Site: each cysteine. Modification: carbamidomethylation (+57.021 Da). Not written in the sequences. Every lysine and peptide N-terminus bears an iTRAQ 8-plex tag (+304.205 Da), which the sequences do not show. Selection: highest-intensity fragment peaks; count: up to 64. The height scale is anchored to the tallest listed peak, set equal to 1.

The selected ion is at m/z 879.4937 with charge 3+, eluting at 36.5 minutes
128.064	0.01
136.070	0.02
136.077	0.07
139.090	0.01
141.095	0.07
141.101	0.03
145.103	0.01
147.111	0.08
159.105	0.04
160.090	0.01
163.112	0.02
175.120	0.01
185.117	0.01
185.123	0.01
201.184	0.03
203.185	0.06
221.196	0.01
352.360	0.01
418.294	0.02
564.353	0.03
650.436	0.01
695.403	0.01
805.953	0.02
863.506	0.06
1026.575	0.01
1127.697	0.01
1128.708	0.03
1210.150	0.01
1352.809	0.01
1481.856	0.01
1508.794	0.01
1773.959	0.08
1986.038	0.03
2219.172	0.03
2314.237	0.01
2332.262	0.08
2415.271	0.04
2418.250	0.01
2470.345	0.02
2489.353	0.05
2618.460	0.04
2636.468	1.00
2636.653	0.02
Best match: LNYKPQEEYPDLSK, 0.99
Elemental formula: C99[13C]21H190N27[15N]3O35 | Precursor mass error: -1.2 ppm | Explained intensity: 64% | Cleavages seen: 8 of 13 | Order not fixed by the main ion series: N2-Y3, P5-Q6, P10-D11, L12-K14
Interpreted peaks: 863.506 (y5), 1026.575 (y6), 2219.172 (y13), 418.294 (b1), 695.403 (b3), 1127.697 (b4), 564.353 (b4^2+), 1352.809 (b6), 1481.856 (b7), 805.953 (b8^2+), 1773.959 (b9), 1986.038 (b11), 2636.468 (prec), 136.077 (immonium Y)

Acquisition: The biological source of the sample is Mus musculus. Proteins were subjected to digestion with trypsin. Spectra from 5800 TOF/TOF.